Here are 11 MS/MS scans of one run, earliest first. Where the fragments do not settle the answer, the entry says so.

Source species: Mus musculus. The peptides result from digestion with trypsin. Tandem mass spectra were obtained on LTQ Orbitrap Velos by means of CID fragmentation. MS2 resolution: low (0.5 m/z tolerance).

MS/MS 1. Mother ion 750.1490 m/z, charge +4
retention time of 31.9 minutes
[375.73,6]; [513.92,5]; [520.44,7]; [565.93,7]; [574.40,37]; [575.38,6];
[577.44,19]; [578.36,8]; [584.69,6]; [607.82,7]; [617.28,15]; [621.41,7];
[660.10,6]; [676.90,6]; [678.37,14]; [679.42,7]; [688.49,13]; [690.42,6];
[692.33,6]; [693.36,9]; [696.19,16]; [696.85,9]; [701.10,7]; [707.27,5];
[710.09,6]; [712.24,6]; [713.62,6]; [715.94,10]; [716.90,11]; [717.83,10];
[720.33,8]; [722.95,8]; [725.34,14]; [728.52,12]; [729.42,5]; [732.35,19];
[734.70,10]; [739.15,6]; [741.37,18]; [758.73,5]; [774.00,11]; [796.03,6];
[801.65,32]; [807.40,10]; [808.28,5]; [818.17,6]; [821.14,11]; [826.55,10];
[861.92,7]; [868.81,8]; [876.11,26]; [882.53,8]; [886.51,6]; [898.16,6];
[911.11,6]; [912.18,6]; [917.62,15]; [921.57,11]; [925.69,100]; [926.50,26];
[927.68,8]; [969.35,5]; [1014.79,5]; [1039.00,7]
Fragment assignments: 925.69 b15^2, 574.40 y9^2, 801.65 b20-H2O^3, 876.11 b14^2, 577.44 y4, 725.34 b5, 678.37 y5, 774.00 b19^3, 921.57 y7, 826.55 a6 or b21^3, 807.40 b13^2, 578.36 y4 isotope, 679.42 y5 isotope, 520.44 y3, 739.15 b12^2
Proposed peptide: (tmt)-LSPVVEDGAELHHHVPEGWTGGSK(tmt) picked at isotope +1
Conf.: 90%

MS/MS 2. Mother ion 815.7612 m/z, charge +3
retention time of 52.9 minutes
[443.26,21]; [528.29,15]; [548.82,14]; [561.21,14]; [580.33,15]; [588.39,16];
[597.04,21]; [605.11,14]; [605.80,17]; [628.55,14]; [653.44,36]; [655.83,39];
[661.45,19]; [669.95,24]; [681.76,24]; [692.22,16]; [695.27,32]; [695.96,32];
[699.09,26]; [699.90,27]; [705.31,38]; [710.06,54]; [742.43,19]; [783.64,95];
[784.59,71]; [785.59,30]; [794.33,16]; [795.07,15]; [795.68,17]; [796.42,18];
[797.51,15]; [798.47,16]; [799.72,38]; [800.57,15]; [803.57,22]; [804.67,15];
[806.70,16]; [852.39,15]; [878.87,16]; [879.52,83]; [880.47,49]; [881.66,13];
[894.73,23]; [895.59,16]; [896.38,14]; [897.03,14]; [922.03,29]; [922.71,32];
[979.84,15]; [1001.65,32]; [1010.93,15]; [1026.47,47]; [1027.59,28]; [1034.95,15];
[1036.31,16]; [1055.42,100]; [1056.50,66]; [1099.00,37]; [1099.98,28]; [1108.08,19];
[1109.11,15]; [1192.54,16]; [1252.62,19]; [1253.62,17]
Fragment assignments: 1055.42 y8, 783.64 y12^2, 879.52 b6, 1056.50 y8 isotope, 710.06 y11^2, 880.47 b6 isotope, 1026.47 b7, 653.44 b4, 695.27 b10^2, 1001.65 y16^2, 1027.59 b7 isotope, 443.26 b2, 597.04 y9^2, 1252.62 b9, 661.45 y10^2, 1253.62 b9 isotope, 794.33 y6-NH3, 1192.54 y9, 1010.93 b15^2, 528.29 y8^2
Proposed peptide: (tmt)-NVPLPEFPEHPFQEEHLR picked at isotope +1
Conf.: 99%

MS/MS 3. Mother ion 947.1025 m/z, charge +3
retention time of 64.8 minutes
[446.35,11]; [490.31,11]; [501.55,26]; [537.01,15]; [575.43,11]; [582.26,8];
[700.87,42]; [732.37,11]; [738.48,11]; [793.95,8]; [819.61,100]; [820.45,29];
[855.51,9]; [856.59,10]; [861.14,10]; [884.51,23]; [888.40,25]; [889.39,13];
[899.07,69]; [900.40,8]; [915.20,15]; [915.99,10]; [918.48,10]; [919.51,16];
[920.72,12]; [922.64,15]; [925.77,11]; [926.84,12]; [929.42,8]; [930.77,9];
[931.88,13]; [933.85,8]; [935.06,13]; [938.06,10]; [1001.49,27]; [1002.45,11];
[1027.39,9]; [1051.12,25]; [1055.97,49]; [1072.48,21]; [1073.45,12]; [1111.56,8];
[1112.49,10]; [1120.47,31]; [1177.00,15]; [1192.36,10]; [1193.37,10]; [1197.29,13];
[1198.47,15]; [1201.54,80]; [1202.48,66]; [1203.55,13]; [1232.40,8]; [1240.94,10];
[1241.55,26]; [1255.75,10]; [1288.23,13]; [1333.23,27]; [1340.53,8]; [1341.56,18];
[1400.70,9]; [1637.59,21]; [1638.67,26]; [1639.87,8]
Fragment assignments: 819.61 y13^2, 1201.54 b9, 1202.48 b9 isotope, 1001.49 b7, 1638.67 y13 isotope, 1051.12 b16^2, 888.40 b6, 1072.48 b8, 1637.59 y13, 919.51 y15^2, 1288.23 b20-H2O^2, 889.39 b6 isotope, 1197.29 b18^2, 1073.45 b8 isotope, 738.48 y6, 732.37 a5, 1002.45 b7 isotope, 446.35 y4, 1112.49 y9, 1240.94 y21^2 or b19^2, 1340.53 y10
Proposed peptide: (tmt)-EGENTQIAEPEAC(nem)DQMYESLAR picked at isotope +1
Conf.: 90%

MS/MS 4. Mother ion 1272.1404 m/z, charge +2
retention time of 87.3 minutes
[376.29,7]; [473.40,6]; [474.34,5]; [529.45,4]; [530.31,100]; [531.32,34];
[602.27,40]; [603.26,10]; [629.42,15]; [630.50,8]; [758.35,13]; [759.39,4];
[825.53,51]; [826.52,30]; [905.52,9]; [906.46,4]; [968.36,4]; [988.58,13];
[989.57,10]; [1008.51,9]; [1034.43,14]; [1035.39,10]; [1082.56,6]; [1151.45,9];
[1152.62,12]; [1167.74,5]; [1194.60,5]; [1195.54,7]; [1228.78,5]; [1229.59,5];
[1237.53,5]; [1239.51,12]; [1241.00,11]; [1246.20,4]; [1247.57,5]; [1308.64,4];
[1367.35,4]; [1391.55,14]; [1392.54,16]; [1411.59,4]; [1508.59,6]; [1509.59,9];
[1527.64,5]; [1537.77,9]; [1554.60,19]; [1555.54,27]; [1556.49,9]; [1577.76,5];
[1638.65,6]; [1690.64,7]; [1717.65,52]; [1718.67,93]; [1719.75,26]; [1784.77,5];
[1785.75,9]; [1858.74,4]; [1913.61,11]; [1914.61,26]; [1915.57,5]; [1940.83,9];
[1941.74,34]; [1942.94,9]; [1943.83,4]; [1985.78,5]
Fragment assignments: 530.31 y3, 1717.65 b12, 825.53 y6, 602.27 b4, 531.32 y3 isotope, 826.52 y6 isotope, 1554.60 b11, 629.42 y4, 1034.43 b8, 1391.55 b10, 758.35 b6, 988.58 y7, 1035.39 b8 isotope, 989.57 y7 isotope, 603.26 b4 isotope, 905.52 b7, 1940.83 y14, 1151.45 y8, 630.50 y4 isotope, 376.29 y1, 1508.59 y10, 1784.77 y12, 906.46 b7 isotope, 759.39 b6 isotope
Proposed peptide: (tmt)-EAGDGVFEC(nem)EYYPVVPGK(tmt) picked at isotope +1
Conf.: 99%

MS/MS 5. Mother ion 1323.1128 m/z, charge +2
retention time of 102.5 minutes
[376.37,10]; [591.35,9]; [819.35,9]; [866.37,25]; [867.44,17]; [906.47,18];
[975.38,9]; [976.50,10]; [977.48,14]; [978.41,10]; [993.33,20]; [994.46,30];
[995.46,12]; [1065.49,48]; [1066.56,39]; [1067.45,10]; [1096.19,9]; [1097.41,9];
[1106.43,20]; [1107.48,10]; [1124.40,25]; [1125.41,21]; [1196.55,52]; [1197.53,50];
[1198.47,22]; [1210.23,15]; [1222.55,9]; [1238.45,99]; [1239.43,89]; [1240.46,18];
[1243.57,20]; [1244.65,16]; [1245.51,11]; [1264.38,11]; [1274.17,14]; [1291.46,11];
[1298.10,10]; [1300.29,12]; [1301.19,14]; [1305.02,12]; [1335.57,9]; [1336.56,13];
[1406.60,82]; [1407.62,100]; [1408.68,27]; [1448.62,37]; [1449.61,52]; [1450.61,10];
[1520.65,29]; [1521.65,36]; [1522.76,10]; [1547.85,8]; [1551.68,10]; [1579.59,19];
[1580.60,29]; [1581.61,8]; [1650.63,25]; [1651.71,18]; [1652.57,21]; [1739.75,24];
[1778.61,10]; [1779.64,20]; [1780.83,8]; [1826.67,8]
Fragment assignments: 1238.45 b8, 1239.43 b8 isotope, 1406.60 y9, 1196.55 y7, 1065.49 y6, 1066.56 y6 isotope, 1448.62 b10, 994.46 y5, 1520.65 y10, 1650.63 b12, 1124.40 b7, 866.37 y4, 1125.41 b7 isotope, 1652.57 y11 isotope, 993.33 b6, 1106.43 b7-H2O, 1579.59 b11, 1651.71 y11, 906.47 b5, 867.44 y4 isotope, 977.48 y5-NH3, 995.46 y5 isotope, 1551.68 a11, 978.41 y5-NH3 isotope, 1778.61 b13, 376.37 y1, 976.50 y5-H2O, 1107.48 b7-H2O isotope, 819.35 b4, 975.38 b6-H2O, 591.35 b3, 1335.57 b9
Proposed peptide: (tmt)-ETMC(nem)SSMNPIMAQC(nem)FDK(tmt) picked at isotope +1
Conf.: 85%
Alternatives: (tmt)-ETMC(nem)SSMN(deam)PIMAQC(nem)FDK(tmt) (confidence 10%)
The 1 Da shift has two readings: isotope or deamidation.

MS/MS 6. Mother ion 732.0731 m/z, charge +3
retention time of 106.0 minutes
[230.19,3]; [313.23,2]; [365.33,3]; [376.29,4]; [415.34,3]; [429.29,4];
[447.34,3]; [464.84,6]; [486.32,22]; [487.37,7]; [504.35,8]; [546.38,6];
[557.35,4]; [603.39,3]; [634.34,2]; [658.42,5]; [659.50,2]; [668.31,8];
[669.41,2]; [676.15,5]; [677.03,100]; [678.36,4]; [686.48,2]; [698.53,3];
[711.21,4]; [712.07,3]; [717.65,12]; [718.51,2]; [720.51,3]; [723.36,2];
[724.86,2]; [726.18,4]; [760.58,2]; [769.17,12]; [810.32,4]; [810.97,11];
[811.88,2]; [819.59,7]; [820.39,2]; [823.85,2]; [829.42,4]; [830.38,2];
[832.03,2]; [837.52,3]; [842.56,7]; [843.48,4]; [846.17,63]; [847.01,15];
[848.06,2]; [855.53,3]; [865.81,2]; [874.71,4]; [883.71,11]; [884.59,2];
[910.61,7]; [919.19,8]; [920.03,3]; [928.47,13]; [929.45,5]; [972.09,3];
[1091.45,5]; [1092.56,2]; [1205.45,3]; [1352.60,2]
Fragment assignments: 677.03 b9^2, 846.17 b13^2, 486.32 y3-H2O or y8-H2O^2, 928.47 b6, 769.17 b11^2, 668.31 b9-H2O^2 or b9-NH3^2, 504.35 y3, 842.56 y7, 658.42 y5, 929.45 b6 isotope, 843.48 y7 isotope, 829.42 b5, 376.29 y1, 429.29 y2-H2O, 557.35 y4-H2O, 603.39 b8^2, 365.33 y6^2, 447.34 y2, 659.50 y5 isotope, 830.38 b5 isotope, 1352.60 b9
Proposed peptide: (tmt)-DINQEVYNFLAT(-h2o)AGAK(tmt)
Conf.: 80%

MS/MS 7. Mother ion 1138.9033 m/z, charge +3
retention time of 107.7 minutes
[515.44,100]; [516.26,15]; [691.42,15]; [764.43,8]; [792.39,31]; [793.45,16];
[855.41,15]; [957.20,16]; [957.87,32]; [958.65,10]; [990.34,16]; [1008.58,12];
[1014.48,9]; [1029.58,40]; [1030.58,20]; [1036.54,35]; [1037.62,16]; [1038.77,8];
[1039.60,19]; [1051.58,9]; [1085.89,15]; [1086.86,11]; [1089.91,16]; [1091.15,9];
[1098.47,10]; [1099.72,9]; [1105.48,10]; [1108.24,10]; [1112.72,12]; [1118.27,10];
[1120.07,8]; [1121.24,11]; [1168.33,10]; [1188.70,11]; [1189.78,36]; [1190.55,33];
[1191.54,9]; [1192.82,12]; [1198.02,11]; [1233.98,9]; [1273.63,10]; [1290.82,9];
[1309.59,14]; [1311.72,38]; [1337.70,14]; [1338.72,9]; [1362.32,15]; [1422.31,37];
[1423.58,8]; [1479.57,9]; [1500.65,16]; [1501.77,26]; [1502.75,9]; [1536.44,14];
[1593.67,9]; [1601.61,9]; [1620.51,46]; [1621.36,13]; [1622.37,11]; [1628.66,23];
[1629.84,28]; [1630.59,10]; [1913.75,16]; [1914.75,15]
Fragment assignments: 515.44 y7^2, 1620.51 b24^2, 1029.58 y7, 1311.72 y20^2, 1189.78 y18^2, 1036.54 b7, 957.87 y14^2, 792.39 b5, 1501.77 y11, 1030.58 y7 isotope, 793.45 b5 isotope, 1500.65 b11, 1037.62 b7 isotope, 1913.75 y14, 1362.32 y21^2, 1914.75 y14 isotope, 691.42 b4, 1337.70 b10, 1536.44 y24^2, 1112.72 y16^2, 1273.63 y9, 1502.75 y11 isotope, 1479.57 y23^2, 1338.72 b10 isotope, 764.43 a5
Proposed peptide: (tmt)-INSFTPFPGFYPC(nem)SEVEDPVEK(tmt)GDR picked at isotope +1
Conf.: 99%

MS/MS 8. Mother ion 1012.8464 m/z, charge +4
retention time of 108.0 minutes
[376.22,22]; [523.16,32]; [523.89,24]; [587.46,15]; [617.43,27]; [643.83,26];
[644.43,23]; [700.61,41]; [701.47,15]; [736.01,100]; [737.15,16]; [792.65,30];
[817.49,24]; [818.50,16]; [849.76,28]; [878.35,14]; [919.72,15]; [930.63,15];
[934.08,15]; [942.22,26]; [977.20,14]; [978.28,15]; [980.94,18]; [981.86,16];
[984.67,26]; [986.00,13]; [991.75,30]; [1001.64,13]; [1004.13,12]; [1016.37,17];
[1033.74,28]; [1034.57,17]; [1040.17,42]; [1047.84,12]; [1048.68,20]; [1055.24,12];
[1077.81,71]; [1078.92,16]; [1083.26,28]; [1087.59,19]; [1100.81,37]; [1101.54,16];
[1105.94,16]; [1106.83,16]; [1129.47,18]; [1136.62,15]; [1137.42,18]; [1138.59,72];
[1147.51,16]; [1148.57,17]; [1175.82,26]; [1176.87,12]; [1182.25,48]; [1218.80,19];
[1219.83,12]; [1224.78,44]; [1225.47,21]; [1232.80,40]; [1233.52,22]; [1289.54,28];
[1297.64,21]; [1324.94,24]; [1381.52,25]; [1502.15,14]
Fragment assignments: 736.01 b9^2, 1077.81 b25^3, 1182.25 b28^3, 1224.78 b29^3, 1040.17 y26^3 or b24^3, 700.61 b2 or b8^2, 1232.80 y20^2, 523.16 b5^2, 991.75 b14^2, 792.65 b10^2, 1083.26 y17^2, 1033.74 y16^2, 1289.54 y21^2, 849.76 b11^2, 617.43 y3, 984.67 y7-NH3, 1175.82 y19^2, 942.22 b13^2, 643.83 b7^2, 1381.52 y23^2, 1324.94 y22^2, 817.49 y5, 376.22 y1, 818.50 y5 isotope, 1147.51 y18^2, 1105.94 b16^2, 930.63 y6 or b4, 919.72 y14^2, 587.46 b6^2, 977.20 y15^2, 878.35 b12^2, 1502.15 y25^2, 1001.64 y7
Proposed peptide: (tmt)-LK(tmt)ETDQILAINGQVLDQTITHQQAISILQK(tmt) picked at isotope +1
Conf.: 95%

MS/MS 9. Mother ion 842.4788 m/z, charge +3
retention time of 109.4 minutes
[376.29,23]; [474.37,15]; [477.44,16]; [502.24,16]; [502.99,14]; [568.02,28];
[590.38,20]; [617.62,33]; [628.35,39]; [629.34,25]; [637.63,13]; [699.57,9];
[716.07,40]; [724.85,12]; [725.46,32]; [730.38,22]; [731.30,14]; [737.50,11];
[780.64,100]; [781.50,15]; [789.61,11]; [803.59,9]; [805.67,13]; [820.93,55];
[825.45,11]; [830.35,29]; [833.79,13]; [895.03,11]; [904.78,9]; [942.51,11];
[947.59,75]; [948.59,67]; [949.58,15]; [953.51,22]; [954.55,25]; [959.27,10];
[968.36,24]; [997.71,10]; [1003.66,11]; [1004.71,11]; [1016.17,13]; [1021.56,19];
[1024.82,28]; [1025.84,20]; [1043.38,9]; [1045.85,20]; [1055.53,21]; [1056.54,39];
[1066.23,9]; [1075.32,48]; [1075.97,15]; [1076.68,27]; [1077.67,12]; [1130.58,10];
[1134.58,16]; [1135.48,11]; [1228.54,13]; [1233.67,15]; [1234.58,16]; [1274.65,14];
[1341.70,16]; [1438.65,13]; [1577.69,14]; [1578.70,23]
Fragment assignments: 780.64 b13-H2O^2, 947.59 y6, 1075.32 b18^2, 716.07 b12-H2O^2, 617.62 b10^2, 568.02 b9^2, 1024.82 b17^2, 1076.68 y7, 968.36 b16^2, 376.29 y1, 590.38 y3, 477.44 y2, 1134.58 b9, 1233.67 b10, 474.37 y6^2, 1577.69 b13, 724.85 b12^2, 1077.67 y7 isotope, 789.61 b13^2, 1003.66 b8, 737.50 y4, 1135.48 b9 isotope, 1066.23 b18-H2O^2
Proposed peptide: (tmt)-ASSSTINLMVNTEPLFLTK(tmt) picked at isotope +1
Conf.: 95%

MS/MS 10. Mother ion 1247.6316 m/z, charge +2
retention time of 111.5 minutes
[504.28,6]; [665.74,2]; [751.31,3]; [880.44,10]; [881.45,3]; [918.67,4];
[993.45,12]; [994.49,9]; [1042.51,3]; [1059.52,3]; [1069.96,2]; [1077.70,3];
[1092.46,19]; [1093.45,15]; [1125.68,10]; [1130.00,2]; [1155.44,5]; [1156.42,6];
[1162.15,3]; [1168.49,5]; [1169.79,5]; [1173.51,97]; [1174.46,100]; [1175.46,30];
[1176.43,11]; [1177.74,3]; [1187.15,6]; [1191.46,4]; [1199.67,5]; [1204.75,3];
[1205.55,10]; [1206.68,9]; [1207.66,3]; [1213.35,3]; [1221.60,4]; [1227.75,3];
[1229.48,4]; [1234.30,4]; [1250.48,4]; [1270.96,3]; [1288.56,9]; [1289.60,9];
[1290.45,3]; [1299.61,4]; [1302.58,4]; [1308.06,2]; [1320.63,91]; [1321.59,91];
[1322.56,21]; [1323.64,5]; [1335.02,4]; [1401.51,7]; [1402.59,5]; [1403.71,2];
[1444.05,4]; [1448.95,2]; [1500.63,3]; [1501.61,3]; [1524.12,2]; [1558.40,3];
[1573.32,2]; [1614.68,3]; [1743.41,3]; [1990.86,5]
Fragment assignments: 1173.51 y10, 1320.63 b10, 1321.59 b10 isotope, 1092.46 b8, 1093.45 b8 isotope, 993.45 b7, 880.44 b6, 1205.55 b9, 1206.68 b9 isotope, 1288.56 y11, 1289.60 y11 isotope, 994.49 b7 isotope, 1401.51 y12, 1156.42 y10-NH3, 504.28 y3, 1402.59 y12 isotope, 1155.44 y10-H2O, 1302.58 b10-H2O, 1501.61 y13 isotope, 1177.74 a9, 751.31 b5, 1500.63 y13, 881.45 b6 isotope
Proposed peptide: (tmt)-EASFSELVLDPGTSVIDTC(nem)R picked at isotope +1
Conf.: 90%

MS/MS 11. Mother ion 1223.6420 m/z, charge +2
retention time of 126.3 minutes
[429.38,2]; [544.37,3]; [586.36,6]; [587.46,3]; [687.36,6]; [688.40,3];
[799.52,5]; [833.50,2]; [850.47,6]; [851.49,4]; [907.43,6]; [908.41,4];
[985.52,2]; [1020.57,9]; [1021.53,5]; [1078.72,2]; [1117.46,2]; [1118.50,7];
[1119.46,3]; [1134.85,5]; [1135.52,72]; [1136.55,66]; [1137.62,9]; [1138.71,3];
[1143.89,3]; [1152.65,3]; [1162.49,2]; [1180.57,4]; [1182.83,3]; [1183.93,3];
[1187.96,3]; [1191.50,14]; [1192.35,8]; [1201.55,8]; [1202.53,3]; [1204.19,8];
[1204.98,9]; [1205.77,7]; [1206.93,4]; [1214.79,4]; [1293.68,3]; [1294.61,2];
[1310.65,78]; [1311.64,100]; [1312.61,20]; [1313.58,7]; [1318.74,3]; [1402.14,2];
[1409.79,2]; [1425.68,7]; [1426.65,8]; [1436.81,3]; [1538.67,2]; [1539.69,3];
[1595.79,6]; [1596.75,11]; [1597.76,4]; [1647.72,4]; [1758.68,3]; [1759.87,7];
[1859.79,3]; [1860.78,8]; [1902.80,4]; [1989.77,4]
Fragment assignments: 1310.65 y11, 1135.52 b8, 1136.55 b8 isotope, 1020.57 b7, 1118.50 b8-NH3, 1425.68 y12, 586.36 b3, 850.47 b5, 1595.79 y14, 687.36 b4, 907.43 b6, 1021.53 b7 isotope, 799.52 y7, 851.49 b5 isotope, 908.41 b6 isotope, 587.46 b3 isotope, 1293.68 y11-NH3, 1119.46 b8-NH3 isotope, 688.40 b4 isotope, 544.37 y4, 1294.61 y11-NH3 isotope, 1117.46 b8-H2O, 985.52 y9, 429.38 a2, 833.50 b5-NH3
Proposed peptide: (tmt)-NLETYGLDPC(nem)SVAAILQQR picked at isotope +1
Conf.: 95%